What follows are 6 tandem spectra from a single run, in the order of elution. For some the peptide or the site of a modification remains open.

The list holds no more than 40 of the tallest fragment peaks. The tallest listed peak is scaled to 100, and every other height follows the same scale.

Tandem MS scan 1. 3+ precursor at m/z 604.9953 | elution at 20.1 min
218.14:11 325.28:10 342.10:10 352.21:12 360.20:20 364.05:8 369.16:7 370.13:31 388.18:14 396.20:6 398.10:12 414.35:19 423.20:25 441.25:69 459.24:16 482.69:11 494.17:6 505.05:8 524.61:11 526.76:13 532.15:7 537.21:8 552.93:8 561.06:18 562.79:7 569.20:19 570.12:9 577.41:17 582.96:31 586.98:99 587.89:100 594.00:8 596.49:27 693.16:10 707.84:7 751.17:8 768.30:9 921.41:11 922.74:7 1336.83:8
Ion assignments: none made
Candidates, best first: none found
Neutral mass: 1811.964 Da

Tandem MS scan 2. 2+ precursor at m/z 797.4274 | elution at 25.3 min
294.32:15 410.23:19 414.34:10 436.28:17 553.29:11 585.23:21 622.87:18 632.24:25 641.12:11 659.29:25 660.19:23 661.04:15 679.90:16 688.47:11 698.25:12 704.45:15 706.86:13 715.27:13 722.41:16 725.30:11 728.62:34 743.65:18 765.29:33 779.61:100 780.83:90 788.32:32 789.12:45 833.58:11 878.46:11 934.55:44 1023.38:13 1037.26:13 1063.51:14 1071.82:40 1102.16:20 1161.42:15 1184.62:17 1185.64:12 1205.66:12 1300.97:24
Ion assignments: none made
Candidates, best first: no reliable match
Neutral mass: 1592.840 Da

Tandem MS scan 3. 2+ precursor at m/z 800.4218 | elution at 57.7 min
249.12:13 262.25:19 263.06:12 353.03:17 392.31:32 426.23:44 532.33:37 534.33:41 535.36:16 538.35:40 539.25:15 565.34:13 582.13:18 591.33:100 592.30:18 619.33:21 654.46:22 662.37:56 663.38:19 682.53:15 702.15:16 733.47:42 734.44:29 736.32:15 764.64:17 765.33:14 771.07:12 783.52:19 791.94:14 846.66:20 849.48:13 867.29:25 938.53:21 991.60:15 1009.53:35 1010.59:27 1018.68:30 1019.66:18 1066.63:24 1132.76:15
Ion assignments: none made
Candidates, best first: unidentified
Neutral mass: 1598.829 Da

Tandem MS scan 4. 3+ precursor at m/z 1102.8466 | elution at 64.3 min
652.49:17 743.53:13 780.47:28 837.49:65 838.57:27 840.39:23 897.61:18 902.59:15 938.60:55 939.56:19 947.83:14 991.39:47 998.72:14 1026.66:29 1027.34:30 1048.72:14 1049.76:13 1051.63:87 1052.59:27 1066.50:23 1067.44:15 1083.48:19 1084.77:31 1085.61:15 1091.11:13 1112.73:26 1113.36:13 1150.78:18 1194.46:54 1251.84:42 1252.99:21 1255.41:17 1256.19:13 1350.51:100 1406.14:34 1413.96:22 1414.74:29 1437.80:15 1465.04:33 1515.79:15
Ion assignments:
y15(2+) or y23(3+): 840.39
b18(2+): 947.83
y19(2+): 1026.66
b11: 1255.41
Candidates, best first:
1) KAVQNSC[+57.0215]GC[+57.0215]YSVSSVLPGC[+57.0215]AERWNSGASFK [0.30]
Neutral mass: 3305.518 Da

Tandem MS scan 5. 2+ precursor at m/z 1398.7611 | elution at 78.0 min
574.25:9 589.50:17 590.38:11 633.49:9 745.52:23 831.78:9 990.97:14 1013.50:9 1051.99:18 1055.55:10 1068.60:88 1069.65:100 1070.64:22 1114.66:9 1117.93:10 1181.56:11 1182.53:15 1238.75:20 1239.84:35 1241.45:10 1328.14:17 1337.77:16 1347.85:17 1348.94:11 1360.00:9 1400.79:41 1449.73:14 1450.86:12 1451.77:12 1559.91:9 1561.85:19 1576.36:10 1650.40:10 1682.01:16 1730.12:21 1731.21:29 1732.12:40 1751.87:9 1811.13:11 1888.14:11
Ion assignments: none made
Candidates, best first: no peptide assigned
Neutral mass: 2795.508 Da

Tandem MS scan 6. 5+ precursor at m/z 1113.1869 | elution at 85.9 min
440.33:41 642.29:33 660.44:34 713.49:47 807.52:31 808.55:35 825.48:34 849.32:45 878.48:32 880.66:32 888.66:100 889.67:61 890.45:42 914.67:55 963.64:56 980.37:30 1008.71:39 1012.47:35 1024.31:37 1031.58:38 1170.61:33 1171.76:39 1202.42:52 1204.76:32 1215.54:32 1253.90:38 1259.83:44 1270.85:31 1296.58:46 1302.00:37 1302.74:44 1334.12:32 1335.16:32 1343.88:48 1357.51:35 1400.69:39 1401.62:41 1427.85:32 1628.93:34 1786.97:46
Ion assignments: none made
Candidates, best first: not identified
Neutral mass: 5560.898 Da

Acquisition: Sample species: Cutibacterium granulosum DSM 20700. Proteins were proteolysed with trypsin. The spectra come from Orbitrap Fusion Lumos, and fragmentation was by CID. Fragments were measured at unit resolution, so match them within 0.5 m/z.